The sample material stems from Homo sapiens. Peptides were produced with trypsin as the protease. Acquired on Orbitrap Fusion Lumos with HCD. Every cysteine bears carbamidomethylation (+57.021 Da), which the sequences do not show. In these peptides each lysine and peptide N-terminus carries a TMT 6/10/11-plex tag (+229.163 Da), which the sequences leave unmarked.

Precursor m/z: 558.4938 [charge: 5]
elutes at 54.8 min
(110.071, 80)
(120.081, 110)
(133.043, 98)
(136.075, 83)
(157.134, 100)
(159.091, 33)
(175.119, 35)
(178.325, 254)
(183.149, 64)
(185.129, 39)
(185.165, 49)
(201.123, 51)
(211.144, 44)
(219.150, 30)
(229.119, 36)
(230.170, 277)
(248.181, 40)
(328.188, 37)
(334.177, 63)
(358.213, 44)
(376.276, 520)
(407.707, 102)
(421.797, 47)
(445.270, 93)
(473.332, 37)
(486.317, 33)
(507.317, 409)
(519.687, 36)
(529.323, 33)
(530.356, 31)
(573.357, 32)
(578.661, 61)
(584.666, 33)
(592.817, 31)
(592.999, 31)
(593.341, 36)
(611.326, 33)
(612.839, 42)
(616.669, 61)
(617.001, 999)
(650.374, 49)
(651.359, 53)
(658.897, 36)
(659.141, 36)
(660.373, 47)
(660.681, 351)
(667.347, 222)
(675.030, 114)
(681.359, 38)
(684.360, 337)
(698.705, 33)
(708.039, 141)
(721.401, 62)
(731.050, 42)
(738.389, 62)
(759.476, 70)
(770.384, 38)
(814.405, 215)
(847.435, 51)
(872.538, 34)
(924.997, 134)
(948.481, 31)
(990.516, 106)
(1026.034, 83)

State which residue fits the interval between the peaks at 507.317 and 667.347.
For a gap of 160.030, the match is cysteine (C) with carbamidomethylation, with residue mass 160.031.

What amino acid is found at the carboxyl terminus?
It is lysine (K).

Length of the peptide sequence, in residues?
Length: 18 residues.

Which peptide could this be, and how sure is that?
1. AKLAEQAERYDDMAACMK	0.99

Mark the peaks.
imm(C(cam)) 133.043, imm(Y) 136.075, internal-LA-CO 157.134, internal-LA 185.129, tag ion 230.170, y3(2+) 334.177, y1 376.276, b4(2+) 421.797, b5(2+) 486.317, y2 507.317, b11(3+) 578.661, b12(3+) 617.001, b13(3+) 660.681, y3 667.347, b14(3+) 684.360, b15(3+) 708.039, y4 738.389, b12(2+) 924.997, b13(2+) 990.516, b14(2+) 1026.034